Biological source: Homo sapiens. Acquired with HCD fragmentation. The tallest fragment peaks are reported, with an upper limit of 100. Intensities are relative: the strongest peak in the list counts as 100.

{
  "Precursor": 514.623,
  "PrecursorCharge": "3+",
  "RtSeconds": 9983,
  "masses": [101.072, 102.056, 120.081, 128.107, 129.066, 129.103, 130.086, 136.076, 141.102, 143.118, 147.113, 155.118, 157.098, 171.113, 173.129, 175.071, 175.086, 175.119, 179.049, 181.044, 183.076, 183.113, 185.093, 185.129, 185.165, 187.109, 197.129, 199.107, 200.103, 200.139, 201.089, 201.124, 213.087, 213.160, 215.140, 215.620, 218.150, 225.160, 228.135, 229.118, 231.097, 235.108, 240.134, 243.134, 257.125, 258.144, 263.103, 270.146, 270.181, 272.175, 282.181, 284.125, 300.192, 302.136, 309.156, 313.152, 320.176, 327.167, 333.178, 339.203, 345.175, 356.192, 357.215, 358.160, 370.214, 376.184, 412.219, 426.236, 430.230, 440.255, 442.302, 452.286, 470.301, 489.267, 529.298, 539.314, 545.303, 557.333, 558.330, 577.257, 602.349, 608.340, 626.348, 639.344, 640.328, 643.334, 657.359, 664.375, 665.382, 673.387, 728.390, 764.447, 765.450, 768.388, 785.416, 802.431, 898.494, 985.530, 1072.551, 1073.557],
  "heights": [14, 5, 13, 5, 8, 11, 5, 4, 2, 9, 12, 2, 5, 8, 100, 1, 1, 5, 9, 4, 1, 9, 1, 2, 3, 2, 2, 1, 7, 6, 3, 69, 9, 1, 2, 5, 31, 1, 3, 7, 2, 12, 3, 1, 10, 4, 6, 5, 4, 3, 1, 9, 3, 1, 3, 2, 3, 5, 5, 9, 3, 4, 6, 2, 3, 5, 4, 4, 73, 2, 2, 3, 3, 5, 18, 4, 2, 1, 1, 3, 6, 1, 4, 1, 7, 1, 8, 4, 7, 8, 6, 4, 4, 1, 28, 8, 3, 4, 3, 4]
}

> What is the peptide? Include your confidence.
* SIVGLSSLGAQVPDAK - near certain

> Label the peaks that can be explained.
Q immonium (101.072) | int(GA) (129.066) | y1-H2O (129.103) | y1-NH3 (130.086) | int(GL-CO) (143.118) | y1 (147.113) | int(VG) (157.098) | int(GL) (171.113) | a2 (173.129) | int(SS) (175.071) | b2-H2O (183.113) | int(PD-CO) (185.093) | int(IV-CO) (185.165) | int(VP) (197.129) | int(AQ) (200.103) | y2-H2O (200.139) | b2 (201.124) | int(PD) (213.087) | int(IV) (213.160) | y4++ (215.620) | y2 (218.150) | int(QV) (228.135) | int(GLS-H2O) (240.134) | int(GAQ) (257.125) | int(GLS) (258.144) | int(IVG) (270.181) | b3-H2O (282.181) | int(PDA) (284.125) | b3 (300.192) | y6-H2O++ (320.176) | y3 (333.178) | b4-H2O (339.203) | int(GLSS) (345.175) | y7-NH3++ (356.192) | b4 (357.215) | y4-H2O (412.219) | y4 (430.230) | a5 (442.302) | b5-H2O (452.286) | b5 (470.301) | y5 (529.298) | b6-H2O (539.314) | b6 (557.333) | b7-H2O (626.348) | y6-H2O (639.344) | y6-NH3 (640.328) | y6 (657.359) | y7 (728.390) | y8-NH3 (768.388) | y8 (785.416) | y9 (898.494) | y10 (985.530)